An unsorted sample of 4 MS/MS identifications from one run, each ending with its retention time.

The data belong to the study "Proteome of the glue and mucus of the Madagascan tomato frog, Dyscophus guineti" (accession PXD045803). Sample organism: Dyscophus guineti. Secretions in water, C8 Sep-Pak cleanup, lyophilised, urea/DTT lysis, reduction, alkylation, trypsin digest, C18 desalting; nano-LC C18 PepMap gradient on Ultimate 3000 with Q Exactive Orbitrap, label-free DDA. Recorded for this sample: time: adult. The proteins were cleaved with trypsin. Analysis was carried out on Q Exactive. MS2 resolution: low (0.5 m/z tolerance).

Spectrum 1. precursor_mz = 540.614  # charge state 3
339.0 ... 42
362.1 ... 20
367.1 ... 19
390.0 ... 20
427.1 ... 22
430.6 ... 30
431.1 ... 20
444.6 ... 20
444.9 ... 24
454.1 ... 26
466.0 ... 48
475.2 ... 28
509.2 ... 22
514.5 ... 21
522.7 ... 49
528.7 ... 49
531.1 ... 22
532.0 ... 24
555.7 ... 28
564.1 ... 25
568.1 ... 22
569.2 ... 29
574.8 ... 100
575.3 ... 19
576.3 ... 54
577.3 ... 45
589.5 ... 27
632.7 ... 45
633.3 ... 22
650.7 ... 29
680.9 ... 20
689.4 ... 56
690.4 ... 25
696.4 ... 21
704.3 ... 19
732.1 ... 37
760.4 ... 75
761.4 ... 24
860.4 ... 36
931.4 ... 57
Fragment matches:
y_10^2: 574.8
y_7: 760.4
b_8: 931.4
y_6: 689.4
y_5: 576.3
b_9^2: 522.7
b_8^2: 466.0
y_11^2: 632.7
b_6: 732.1
b_7: 860.4
b_7^2: 430.6
b_5: 569.2
y_4: 475.2
b_4-H2O: 454.1
y_6 isotope: 690.4
y_7 isotope: 761.4
y_8^2: 444.9
y_3: 362.1
a_6: 704.3
Assignment: ENLDPYQAITIQSK, 99%
Retention time: 30.6 min

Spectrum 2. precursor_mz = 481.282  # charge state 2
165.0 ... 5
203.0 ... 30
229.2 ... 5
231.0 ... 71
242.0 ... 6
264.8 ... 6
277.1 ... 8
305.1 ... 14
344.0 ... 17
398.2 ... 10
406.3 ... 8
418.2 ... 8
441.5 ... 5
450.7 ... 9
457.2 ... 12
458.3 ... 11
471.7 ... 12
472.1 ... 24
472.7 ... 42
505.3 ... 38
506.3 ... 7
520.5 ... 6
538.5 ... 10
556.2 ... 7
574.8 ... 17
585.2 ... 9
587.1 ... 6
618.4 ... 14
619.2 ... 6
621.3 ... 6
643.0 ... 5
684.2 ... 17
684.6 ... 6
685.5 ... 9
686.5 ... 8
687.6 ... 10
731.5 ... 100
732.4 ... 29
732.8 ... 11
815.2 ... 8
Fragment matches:
y_7: 731.5
b_2: 231.0
p-H2O^2: 472.7
y_5: 505.3
a_2: 203.0
y_7 isotope: 732.4
b_3: 344.0
y_6: 618.4
y_3: 305.1
b_4: 457.2
b_8: 815.2
y_4: 406.3
b_5: 556.2
y_5 isotope: 506.3
y_6 isotope: 619.2
Assignment: TELLVTGTK, 99%
Retention time: 22.4 min

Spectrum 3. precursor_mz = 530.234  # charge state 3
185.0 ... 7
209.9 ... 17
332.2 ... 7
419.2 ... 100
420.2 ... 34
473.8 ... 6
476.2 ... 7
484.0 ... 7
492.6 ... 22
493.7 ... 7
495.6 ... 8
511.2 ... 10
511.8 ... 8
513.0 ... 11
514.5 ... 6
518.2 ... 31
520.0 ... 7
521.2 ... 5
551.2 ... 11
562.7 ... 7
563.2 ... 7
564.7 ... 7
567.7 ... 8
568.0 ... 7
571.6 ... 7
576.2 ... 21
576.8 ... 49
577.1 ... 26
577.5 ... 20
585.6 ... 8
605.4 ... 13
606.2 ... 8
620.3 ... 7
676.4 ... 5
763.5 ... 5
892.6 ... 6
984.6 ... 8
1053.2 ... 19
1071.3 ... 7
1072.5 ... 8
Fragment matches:
y_3: 419.2
y_4: 518.2
b_9^2: 492.6
y_10-H2O^2: 576.2
y_5: 605.4
b_5: 551.2
y_9-NH3^2 or y_9-H2O^2: 511.2
b_9: 984.6
y_9^2: 520.0
b_6-H2O: 620.3
b_10: 1071.3
y_8^2: 476.2
y_6: 676.4
Assignment: AGYQMSC[+57.0215]DASVPFR, 99%
Retention time: 28.8 min

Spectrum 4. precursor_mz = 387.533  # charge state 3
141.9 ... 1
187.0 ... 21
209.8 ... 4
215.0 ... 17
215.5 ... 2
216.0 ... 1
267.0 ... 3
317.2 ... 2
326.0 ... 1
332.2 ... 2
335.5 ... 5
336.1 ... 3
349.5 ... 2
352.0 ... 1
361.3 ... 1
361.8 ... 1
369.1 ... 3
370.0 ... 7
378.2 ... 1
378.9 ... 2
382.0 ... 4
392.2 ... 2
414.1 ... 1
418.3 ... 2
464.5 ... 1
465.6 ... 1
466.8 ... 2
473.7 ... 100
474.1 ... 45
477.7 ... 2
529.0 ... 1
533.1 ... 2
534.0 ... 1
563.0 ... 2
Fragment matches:
y_7^2: 473.7
a_2: 187.0
b_2: 215.0
y_5^2: 335.5
y_3-NH3: 369.1
y_4^2: 267.0
y_6^2: 392.2
Assignment: DVYLHFNPR, 95%
Retention time: 27.1 min